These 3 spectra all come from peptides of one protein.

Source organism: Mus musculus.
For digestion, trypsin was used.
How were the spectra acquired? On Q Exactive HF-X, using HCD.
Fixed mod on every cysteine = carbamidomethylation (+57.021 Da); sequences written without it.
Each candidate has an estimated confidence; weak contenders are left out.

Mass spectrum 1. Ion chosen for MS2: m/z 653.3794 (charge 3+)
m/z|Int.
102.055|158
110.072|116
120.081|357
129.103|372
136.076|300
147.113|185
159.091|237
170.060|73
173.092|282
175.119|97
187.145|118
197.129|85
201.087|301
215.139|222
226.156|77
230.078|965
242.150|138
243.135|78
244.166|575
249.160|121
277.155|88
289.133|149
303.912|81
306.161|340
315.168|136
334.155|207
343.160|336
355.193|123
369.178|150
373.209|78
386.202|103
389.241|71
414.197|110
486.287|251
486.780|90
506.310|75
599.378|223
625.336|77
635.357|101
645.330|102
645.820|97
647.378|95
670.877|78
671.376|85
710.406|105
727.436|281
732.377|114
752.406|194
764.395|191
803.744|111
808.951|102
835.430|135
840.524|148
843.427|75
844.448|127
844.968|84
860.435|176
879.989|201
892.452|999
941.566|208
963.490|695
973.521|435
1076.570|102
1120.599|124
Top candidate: ELKKEELFTLQLIEPK [very strong]
Interpreted peaks: 244.166 (y2), 129.103 (y1-H2O), 120.081 (imm. F), 727.436 (y6), 599.378 (y5), 215.139 (a2), 941.566 (y8), 147.113 (y1), 102.055 (a1), 840.524 (y7), 710.406 (y6-NH3), 647.378 (prec-H2O 3+), 671.376 (b11-H2O 2+), 373.209 (y3), 243.135 (b2), 226.156 (y2-H2O)
Apparently also in the isolation window: WFLQEDVLEK/2 at m/z 653.84, with 334.155 (b2), 389.241 (y3), 732.377 (y6), 860.435 (y7), 973.521 (y8)

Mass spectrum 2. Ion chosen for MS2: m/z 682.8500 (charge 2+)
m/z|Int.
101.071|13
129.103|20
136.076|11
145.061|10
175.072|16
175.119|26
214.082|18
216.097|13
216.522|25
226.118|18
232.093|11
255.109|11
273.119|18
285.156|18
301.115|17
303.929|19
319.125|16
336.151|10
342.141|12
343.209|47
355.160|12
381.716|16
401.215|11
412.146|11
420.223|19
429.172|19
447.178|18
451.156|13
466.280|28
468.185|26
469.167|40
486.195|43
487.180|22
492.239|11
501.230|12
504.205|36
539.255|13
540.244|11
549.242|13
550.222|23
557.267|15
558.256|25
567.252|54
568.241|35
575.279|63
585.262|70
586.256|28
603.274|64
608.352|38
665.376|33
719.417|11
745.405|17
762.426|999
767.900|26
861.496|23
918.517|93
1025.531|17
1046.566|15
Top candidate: SSGSQGVPGPPAPAR [very strong]
Interpreted peaks: 762.426 (y8), 918.517 (y10), 585.262 (b7-H2O), 603.274 (b7), 575.279 (a7), 343.209 (y3), 486.195 (b6-H2O), 608.352 (y6), 504.205 (b6), 665.376 (y7), 175.119 (y1), 861.496 (y9), 487.180 (b6-NH3), 429.172 (b5-H2O), 420.223 (int PGPPA), 214.082 (b3-H2O), 285.156 (int QGV), 273.119 (int GSQ), 301.115 (b4-H2O), 745.405 (y8-NH3), 381.716 (y8 2+), 319.125 (b4), 175.072 (b2), 1046.566 (y11), 101.071 (imm. Q), 216.097 (int SQ), 232.093 (b3), 255.109 (int GSQ-H2O), 145.061 (int SG)

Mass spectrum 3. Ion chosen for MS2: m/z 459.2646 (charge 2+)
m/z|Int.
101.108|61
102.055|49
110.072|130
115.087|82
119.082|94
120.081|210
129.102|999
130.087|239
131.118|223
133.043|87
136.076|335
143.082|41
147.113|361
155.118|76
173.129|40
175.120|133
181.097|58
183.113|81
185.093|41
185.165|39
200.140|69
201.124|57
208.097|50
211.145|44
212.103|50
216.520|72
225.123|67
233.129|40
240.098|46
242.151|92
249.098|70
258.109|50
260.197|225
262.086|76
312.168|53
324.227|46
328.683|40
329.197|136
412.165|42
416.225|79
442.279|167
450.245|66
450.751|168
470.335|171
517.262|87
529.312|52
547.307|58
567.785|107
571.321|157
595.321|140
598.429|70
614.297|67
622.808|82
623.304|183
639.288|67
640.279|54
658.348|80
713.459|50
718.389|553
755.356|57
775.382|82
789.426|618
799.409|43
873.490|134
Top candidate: KAFEIGPR [very strong]
Interpreted peaks: 789.426 (y7), 718.389 (y6), 120.081 (imm. F), 450.751 (prec-NH3 2+), 442.279 (y4), 571.321 (y5), 329.197 (y3), 175.120 (y1), 183.113 (b2-NH3), 200.140 (b2), 101.108 (a1), 312.168 (y3-NH3), 102.055 (imm. E)
Apparently also in the isolation window: LQTCCDKPLLK/3 at m/z 459.24, with 147.113 (y1), 242.151 (b2), 260.197 (y2), 470.335 (y4), 598.429 (y5), 713.459 (y6), 873.490 (y7)

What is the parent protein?
PDZ domain-containing protein GIPC2 (Gipc2, Q9Z2H7).

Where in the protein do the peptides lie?
SSGSQGVPGPPAPAR (26-40), ELKKEELFTLQLIEPK (184-199), KAFEIGPR (200-207).

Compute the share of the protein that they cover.
Covered residues: 39/314 (12%).